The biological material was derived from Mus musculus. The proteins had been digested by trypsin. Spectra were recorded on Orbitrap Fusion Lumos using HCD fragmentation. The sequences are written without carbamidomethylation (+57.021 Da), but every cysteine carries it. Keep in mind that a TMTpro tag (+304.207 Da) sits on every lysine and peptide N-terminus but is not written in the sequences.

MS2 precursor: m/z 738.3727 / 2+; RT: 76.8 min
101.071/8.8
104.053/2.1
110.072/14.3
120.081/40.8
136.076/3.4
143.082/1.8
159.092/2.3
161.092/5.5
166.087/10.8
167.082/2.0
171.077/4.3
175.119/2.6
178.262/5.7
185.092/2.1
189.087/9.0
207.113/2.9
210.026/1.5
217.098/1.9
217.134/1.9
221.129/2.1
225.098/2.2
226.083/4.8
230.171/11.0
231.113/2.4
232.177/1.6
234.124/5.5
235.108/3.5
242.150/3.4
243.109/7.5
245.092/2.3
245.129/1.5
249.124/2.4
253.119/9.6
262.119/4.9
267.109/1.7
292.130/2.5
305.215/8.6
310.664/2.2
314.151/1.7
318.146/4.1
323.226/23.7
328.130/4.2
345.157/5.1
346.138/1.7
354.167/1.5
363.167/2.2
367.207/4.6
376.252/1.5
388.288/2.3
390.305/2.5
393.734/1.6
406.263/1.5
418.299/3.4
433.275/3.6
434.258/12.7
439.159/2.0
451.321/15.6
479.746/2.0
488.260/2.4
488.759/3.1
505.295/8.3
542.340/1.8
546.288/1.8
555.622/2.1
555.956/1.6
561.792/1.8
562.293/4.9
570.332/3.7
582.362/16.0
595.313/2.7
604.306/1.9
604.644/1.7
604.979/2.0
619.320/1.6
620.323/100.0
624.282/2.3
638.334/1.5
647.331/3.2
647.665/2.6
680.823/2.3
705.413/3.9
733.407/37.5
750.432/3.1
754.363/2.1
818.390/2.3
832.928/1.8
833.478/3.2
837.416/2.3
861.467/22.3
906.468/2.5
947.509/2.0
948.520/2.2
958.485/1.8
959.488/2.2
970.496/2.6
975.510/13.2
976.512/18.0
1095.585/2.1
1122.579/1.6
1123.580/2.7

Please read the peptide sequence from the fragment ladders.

Precursor m/z 738.3727 at 2+ works out to 1474.731 Da neutral mass.

For the y series, read from the C-terminus and start from water plus a proton (19.018):
y1 166.087: +147.069 = F
y2 253.119: +87.032 = S
y3 354.167: +101.048 = T
Subtracting the last y ion from MH+: 1121.57 = residues not identified by this step

b ions read from the N-terminal end; the starting point is a proton (1.007):
b1 434.258: +433.251 = E with the terminal +304.21
b2 505.295: +71.037 = A
b3 620.323: +115.028 = D
b4 733.407: +113.084 = L/I
b5 861.467: +128.060 = Q
b6 975.510: +114.043 = N
b7 1122.579: +147.069 = F
From the last b ion to the whole peptide (MH+, less water): 335.15 = residues not identified by this step

Matched peptide: EADIQNFTSF. Calculated mass: 1474.726 Da. The ladders do not distinguish L from I.

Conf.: secure
Peak identities:
| m/z | ion |
|---|---|
| 101.071 | immonium Q |
| 120.081 | immonium F |
| 161.092 | internal TS-CO |
| 166.087 | y1 |
| 171.077 | internal TS-H2O |
| 189.087 | internal TS |
| 221.129 | internal FT-CO |
| 231.113 | internal FT-H2O |
| 234.124 | internal NF-CO |
| 235.108 | y2-H2O |
| 242.150 | internal IQ |
| 243.109 | internal QN |
| 249.124 | internal FT |
| 253.119 | y2 |
| 262.119 | internal NF |
| 305.215 | tag ion |
| 345.157 | internal NFT-H2O |
| 354.167 | y3 |
| 363.167 | internal NFT |
| 406.263 | a1 |
| 434.258 | b1 |
| 505.295 | b2 |
| 620.323 | b3 |
| 705.413 | a4 |
| 733.407 | b4 |
| 861.467 | b5 |
| 947.509 | a6 |
| 948.520 | a6 iso1 |
| 958.485 | b6-NH3 |
| 975.510 | b6 |
| 1122.579 | b7 |